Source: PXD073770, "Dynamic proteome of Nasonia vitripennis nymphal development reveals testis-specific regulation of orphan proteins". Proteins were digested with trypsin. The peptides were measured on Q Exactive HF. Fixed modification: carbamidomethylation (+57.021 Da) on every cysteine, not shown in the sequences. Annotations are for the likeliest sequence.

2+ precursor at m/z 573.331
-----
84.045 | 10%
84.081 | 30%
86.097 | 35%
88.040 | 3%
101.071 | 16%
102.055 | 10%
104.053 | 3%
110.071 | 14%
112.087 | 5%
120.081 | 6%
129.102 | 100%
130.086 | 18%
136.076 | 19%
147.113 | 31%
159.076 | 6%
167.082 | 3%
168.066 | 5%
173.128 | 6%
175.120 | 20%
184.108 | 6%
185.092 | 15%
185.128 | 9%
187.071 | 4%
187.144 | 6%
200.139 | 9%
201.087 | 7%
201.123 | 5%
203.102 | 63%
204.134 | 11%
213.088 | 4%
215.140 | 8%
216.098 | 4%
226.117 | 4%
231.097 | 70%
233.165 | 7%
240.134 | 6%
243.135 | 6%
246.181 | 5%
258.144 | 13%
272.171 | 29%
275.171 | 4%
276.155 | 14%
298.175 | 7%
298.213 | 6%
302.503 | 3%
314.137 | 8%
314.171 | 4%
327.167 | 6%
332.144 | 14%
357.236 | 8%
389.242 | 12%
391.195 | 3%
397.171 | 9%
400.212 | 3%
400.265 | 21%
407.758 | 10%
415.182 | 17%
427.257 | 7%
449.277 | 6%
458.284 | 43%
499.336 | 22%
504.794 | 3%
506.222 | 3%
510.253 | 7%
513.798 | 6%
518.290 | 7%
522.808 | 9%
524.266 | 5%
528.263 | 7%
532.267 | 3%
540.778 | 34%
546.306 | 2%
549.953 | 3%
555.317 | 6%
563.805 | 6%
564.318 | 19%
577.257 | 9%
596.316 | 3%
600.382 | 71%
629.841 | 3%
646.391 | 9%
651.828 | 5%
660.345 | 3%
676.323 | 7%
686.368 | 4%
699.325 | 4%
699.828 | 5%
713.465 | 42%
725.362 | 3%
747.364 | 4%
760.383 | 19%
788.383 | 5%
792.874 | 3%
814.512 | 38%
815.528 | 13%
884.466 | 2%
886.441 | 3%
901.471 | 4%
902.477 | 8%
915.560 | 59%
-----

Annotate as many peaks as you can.
immonium E-18: 84.05
immonium K-17: 84.08
immonium L/I: 86.10
immonium E: 102.06
immonium R-17: 112.09
TV-28 internal: 173.13
y1: 175.12
TL-28 internal: 187.14
TV internal: 201.12
a2: 203.10
b2-18: 213.09
TL internal: 215.14
b2: 231.10
y2: 272.17
b3-18: 314.14
b3: 332.14
y6^2: 357.24
y3: 400.27
y7^2: 407.76
b4-18: 415.18
y8-18^2: 449.28
y8^2: 458.28
y4: 499.34
y9-18^2: 513.80
y9^2: 522.81
b5-18: 528.26
precursor-18^2: 564.32
y5: 600.38
y6: 713.47
y7: 814.51
y8: 915.56

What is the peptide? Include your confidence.
TETTLTVKPR
Confidence in the match: secure, 99%